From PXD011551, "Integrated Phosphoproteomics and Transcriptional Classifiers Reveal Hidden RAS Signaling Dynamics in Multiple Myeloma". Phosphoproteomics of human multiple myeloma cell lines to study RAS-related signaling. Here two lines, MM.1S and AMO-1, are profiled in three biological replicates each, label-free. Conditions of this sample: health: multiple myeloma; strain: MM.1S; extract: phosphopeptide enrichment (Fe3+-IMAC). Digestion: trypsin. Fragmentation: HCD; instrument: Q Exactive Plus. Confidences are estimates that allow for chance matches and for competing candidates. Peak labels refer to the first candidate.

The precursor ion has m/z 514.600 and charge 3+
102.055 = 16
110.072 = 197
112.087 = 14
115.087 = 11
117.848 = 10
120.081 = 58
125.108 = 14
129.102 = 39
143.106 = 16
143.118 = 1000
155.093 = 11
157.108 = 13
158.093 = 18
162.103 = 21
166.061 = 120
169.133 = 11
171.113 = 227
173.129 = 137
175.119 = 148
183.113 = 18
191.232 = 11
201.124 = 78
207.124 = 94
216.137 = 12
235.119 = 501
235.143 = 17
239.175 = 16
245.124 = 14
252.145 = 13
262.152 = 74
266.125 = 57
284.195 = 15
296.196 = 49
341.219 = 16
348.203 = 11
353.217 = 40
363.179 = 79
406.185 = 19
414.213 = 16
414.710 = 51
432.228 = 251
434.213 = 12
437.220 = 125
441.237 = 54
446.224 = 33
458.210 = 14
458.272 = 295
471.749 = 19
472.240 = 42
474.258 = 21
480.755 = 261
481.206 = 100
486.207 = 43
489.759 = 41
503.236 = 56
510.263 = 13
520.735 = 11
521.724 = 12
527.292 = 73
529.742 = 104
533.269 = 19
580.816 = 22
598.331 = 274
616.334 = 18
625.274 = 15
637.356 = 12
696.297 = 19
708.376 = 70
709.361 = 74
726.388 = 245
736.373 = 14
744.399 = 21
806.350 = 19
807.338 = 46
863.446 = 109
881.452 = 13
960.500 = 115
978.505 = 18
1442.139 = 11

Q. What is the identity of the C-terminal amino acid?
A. Arginine, symbol R.

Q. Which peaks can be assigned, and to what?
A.
* 175.119 = y(1)+
* 262.152 = y(2)+
* 458.272 = y(4)+
* 625.274 = y(5)+
* 696.297 = y(6)+
* 529.742 = y(9)++
* 171.113 = b(2)+
* 284.195 = b(3)+
* 157.108 = y(1)-H2O+
* 158.093 = y(1)-NH3+
* 245.124 = y(2)-NH3+
* 527.292 = y(5)-H3PO4+
* 598.331 = y(6)-H3PO4+
* 726.388 = y(7)-H3PO4+
* 806.350 = y(7)-H2O+
* 807.338 = y(7)-NH3+
* 863.446 = y(8)-H3PO4+
* 432.228 = y(8)-H3PO4++
* 960.500 = y(9)-H3PO4+
* 480.755 = y(9)-H3PO4++
* 520.735 = y(9)-H2O++
* 580.816 = y(11)-H3PO4++
* 637.356 = y(12)-H3PO4++
* 353.217 = b(4)-H2O+
* 143.118 = a(2)+
* 173.129 = int(LS-CO)
* 183.113 = int(LS-H2O)
* 201.124 = int(LS)
* 207.124 = int(PH-CO)
* 235.119 = int(PH)
* 266.125 = int(HQ)
* 348.203 = int(LPH)
* 363.179 = int(PHQ)
* 434.213 = int(PHQA)
* 110.072 = imm(H)
* 112.087 = imm(R-NH3)

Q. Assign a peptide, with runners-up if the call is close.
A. GILSLPHQAS(ph)PVSR
Chance of being right: 0.99

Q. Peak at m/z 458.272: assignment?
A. The ion y(4)+ accounts for m/z 458.272: the last 4 residues (PVSR), charge 1+.